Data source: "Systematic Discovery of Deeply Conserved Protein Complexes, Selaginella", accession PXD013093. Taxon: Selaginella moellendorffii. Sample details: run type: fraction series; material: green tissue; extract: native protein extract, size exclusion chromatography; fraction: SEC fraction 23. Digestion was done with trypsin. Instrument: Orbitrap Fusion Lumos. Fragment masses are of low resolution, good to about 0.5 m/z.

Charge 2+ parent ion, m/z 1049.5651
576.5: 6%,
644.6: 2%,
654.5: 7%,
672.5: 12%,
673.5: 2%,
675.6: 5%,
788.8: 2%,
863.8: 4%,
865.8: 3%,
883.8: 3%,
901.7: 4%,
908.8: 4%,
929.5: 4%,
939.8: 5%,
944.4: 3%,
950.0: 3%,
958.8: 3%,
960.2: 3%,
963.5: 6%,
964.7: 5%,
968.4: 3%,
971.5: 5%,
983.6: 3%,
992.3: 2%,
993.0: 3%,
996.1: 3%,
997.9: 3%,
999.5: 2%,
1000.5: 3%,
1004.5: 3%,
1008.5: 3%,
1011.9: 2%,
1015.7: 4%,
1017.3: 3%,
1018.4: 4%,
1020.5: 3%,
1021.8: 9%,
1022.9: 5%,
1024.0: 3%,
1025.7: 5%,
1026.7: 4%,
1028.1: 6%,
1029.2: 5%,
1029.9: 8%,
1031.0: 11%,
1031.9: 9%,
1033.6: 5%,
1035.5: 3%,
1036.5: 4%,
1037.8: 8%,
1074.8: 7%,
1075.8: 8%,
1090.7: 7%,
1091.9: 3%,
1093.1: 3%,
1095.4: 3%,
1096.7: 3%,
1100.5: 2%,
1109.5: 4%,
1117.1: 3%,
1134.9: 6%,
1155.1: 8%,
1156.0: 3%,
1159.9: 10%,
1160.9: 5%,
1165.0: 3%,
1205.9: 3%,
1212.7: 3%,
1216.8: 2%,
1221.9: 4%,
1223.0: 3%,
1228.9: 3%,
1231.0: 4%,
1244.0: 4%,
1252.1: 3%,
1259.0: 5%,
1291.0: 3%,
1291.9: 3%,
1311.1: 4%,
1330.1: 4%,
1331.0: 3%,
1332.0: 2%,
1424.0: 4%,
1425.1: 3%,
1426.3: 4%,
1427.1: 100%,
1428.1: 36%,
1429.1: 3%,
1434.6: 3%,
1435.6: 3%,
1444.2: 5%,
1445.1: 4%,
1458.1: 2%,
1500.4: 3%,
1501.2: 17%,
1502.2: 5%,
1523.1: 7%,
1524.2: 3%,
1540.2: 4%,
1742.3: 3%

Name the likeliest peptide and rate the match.
GVAESDIPAVEELIVSTLQK 99%

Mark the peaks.
576.5: y5 | 644.6: a7 | 654.5: b7-H2O | 672.5: b7 | 673.5: b7 13C | 675.6: y6 | 788.8: y7 | 883.8: y8-H2O | 901.7: y8 | 939.8: b10 | 1031.0: y9 | 1031.9: y9 13C | 1159.9: y10 | 1160.9: y10 13C | 1259.0: y11 | 1330.1: y12 | 1331.0: y12 13C | 1424.0: b14 | 1425.1: b14 13C | 1427.1: y13 | 1428.1: y13 13C | 1540.2: y14 | 1742.3: y16

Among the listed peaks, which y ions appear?
y5, y6, y7, y8, y9, y10, y11, y12, y13, y14 and y16.